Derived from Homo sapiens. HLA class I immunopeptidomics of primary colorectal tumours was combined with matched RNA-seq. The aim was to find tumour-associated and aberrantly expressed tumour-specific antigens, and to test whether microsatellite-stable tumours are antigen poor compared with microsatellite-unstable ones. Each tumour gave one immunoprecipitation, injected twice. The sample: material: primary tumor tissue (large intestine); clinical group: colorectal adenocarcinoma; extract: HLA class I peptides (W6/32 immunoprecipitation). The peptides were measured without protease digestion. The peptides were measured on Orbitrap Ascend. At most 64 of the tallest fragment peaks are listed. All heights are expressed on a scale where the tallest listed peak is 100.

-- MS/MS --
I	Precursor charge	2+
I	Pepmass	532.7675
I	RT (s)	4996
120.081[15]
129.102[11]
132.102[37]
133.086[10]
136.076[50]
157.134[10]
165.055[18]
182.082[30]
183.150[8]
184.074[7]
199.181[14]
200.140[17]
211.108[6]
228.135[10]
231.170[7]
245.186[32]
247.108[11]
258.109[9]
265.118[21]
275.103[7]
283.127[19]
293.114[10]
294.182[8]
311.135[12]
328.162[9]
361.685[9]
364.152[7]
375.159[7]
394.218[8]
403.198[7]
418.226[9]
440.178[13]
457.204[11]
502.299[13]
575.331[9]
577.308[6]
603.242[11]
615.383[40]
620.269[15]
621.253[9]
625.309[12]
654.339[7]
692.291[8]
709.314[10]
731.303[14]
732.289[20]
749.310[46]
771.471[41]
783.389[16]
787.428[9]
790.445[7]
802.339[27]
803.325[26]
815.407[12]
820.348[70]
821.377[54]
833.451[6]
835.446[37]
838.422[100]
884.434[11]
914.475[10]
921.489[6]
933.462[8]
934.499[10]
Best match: QAQEYEALL [firm]
Mods: none
Chemical formula: C47H73N11O17
Precursor mass error: +1.7 ppm
Share of listed intensity explained: 35%
Backbone bonds with an ion: 6 of 8
Protein's organism: Homo sapiens
Neutral mass: 1063.520 Da
Labelled peaks: 820.348 is b7+, 136.076 is imm. Y, 749.310 is b6+, 132.102 is y1+, 245.186 is y2+, 802.339 is b7-H2O+, 803.325 is b7-NH3+, 732.289 is b6-NH3+, 620.269 is b5+, 731.303 is b6-H2O+, 440.178 is b4-NH3+, 311.135 is b3-NH3+, 603.242 is b5-NH3+, 457.204 is b4+, 328.162 is b3+, 364.152 is internal-YEA